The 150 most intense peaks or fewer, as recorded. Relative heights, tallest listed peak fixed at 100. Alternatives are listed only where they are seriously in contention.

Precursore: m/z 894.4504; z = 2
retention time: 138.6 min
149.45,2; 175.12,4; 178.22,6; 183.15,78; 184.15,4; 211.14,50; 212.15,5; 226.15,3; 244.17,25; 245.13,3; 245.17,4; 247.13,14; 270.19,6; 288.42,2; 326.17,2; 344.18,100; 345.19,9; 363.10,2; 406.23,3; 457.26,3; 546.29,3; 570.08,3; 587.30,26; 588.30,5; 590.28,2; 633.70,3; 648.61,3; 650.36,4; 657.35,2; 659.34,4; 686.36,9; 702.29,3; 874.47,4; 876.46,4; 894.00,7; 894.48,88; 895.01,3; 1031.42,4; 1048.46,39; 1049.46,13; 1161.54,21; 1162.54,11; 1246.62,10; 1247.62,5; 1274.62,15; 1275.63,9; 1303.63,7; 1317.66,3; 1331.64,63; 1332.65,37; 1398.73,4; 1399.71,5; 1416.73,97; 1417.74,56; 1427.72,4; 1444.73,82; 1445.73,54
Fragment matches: 247.13 is y2 | 344.18 is y3 | 270.19 is b2 | 587.30 is b4 | 686.36 is b5 | 1048.46 is b8 | 1161.54 is b9 | 1274.62 is b10 | 1331.64 is b11 | 1444.73 is b12 | 326.17 is y3-H2O | 1031.42 is b8-NH3 | 1246.62 is a10 | 1416.73 is a12 | 183.15 is internal LP-CO | 211.14 is internal LP | 363.10 is internal SC[Carbamidomethyl]D | 184.15 is internal LP-CO iso1 | 212.15 is internal LP iso1 | 345.19 is y3 iso1 | 588.30 is b4 iso1 | 1049.46 is b8 iso1 | 1162.54 is b9 iso1 | 1247.62 is a10 iso1 | 1275.63 is b10 iso1 | 1332.65 is b11 iso1 | 1417.74 is a12 iso1 | 1445.73 is b12 iso1
Match: RLW[Oxidation]DVSC[Carbamidomethyl]DLLGLPID
P(correct): 0.75
Precursor neutral mass: 1786.886 Da

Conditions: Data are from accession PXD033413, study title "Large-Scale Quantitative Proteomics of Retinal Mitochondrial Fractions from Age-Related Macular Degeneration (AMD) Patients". The sample was sourced from Homo sapiens. The sample: material: retinal pigment epithelium, organelle-enriched fraction; clinical group: early AMD (Minnesota Grading System stage 2). The enzyme used for digestion was trypsin. Tandem mass spectra were obtained on Orbitrap Fusion Lumos.